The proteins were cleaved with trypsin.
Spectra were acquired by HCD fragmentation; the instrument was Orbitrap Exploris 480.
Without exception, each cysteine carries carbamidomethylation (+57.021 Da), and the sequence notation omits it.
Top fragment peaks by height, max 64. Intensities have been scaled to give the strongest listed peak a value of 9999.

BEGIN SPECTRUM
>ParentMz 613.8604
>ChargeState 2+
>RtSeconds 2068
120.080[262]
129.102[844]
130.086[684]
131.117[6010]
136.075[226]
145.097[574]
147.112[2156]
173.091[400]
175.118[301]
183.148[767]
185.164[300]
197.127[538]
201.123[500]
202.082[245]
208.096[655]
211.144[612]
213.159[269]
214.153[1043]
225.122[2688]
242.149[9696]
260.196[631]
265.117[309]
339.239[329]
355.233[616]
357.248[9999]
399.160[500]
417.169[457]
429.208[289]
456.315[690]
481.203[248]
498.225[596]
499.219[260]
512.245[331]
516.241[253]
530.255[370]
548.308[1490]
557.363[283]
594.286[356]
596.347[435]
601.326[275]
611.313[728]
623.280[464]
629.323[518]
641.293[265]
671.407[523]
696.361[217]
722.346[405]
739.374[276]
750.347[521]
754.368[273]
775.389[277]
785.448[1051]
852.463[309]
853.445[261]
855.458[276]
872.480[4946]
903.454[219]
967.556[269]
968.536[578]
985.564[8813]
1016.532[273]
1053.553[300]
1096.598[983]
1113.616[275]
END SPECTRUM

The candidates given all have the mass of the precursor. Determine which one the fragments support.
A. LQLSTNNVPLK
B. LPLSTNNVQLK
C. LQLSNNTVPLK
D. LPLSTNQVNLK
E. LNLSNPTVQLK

It's C: LQLSNNTVPLK.

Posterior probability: 99%
Assignments:
147.112: y1+
260.196: y2+
357.248: y3+
456.315: y4+
557.363: y5+
671.407: y6+
785.448: y7+
872.480: y8+
985.564: y9+
1113.616: y10+
242.149: b2+
355.233: b3+
129.102: y1-H2O+
130.086: y1-NH3+
339.239: y3-H2O+
855.458: y8-NH3+
967.556: y9-H2O+
968.536: y9-NH3+
1096.598: y10-NH3+
548.308: y10-H2O++
225.122: b2-NH3+
754.368: b7-NH3+
853.445: b8-NH3+
214.153: a2+
183.148: int PL-CO
197.127: int VP
201.123: int LS
202.082: int SN
211.144: int PL
417.169: int SNNT
429.208: int LSNN